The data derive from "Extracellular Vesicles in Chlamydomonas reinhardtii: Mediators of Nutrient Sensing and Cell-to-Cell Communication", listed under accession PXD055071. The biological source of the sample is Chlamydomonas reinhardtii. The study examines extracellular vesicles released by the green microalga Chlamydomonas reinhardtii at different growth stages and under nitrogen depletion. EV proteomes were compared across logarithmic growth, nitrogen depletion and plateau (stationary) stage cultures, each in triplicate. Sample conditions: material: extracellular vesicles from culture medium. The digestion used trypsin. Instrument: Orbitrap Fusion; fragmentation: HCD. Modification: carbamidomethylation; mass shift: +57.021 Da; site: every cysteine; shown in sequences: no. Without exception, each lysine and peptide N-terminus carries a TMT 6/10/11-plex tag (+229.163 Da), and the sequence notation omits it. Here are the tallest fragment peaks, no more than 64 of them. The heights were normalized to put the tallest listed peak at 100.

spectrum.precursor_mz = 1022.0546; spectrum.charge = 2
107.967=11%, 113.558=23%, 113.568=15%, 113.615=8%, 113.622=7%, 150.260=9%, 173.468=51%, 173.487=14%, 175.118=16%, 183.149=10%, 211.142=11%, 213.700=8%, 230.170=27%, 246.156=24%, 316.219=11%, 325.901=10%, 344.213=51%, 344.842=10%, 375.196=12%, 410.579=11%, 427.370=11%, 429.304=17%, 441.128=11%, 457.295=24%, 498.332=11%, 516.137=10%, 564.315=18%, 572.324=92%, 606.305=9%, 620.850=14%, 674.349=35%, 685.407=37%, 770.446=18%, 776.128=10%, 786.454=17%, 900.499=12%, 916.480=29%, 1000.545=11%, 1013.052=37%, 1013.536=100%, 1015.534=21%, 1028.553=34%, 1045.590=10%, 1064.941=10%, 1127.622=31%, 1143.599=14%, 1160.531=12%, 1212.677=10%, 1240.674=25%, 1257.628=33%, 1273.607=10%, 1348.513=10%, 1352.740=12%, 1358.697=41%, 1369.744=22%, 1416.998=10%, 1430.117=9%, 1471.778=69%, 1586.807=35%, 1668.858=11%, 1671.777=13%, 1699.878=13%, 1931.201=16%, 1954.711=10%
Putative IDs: {"NIDLTNQVLEAVEEAR": "99%"}
Monoisotopic mass: 2042.0847 Da
Precursor error: +4.9 ppm
Share of listed intensity explained: 64%
Backbone bonds with an ion: 12 of 15
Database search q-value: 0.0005
Protein's organism: Chlamydomonas reinhardtii
Precursor neutral mass: 2042.095 Da
Stretches of unproven order: L9-E10, A11-E13
Labelled peaks: 175.118: y1, 230.170: whole tag, 246.156: y2, 316.219: a1, 344.213: b1, 375.196: y3, 429.304: a2, 457.295: b2, 572.324: b3, 674.349: y6, 685.407: b4, 786.454: b5, 900.499: b6, 916.480: y8, 1013.052: p-H2O^2+, 1013.536: p-NH3^2+, 1015.534: y9, 1028.553: b7, 1127.622: b8, 1143.599: y10, 1257.628: y11, 1352.740: b10-NH3, 1358.697: y12, 1369.744: b10, 1471.778: y13, 1586.807: y14, 1699.878: y15